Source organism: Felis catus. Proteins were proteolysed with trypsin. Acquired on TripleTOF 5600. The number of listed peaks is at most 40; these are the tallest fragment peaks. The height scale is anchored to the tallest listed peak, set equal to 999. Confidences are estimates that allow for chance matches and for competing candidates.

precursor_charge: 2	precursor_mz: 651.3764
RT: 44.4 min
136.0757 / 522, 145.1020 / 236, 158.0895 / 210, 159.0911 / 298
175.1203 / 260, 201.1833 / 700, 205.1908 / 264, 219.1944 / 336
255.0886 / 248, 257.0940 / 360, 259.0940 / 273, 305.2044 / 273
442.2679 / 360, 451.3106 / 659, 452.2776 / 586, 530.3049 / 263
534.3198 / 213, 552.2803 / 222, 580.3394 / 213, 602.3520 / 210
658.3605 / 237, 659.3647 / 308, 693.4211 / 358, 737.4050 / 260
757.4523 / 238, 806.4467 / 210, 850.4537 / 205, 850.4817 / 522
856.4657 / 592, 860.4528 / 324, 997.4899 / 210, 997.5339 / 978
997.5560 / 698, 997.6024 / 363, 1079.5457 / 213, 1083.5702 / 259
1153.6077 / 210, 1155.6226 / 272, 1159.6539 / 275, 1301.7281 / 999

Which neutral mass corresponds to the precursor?
With 1.00728 as the proton mass, (m/z − 1.00728) × 2 = 1300.738 Da.

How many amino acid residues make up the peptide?
8 residues long.

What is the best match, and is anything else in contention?
[iTRAQ8plex]-FIQYLASR (confidence 98%)

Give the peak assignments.
immonium Y 136.08, y1-17 158.09, y1 175.12, b1 452.28, b3 693.42, y6 737.41, y7 850.48

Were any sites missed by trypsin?
No missed sites.

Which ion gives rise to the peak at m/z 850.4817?
At m/z 850.4817 the ion is y7, which denotes the last 7 residues (IQYLASR), charge 1+.

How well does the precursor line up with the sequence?
Theory gives m/z 651.3796; the error is then -4.9 ppm.

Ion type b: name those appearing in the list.
b1 and b3.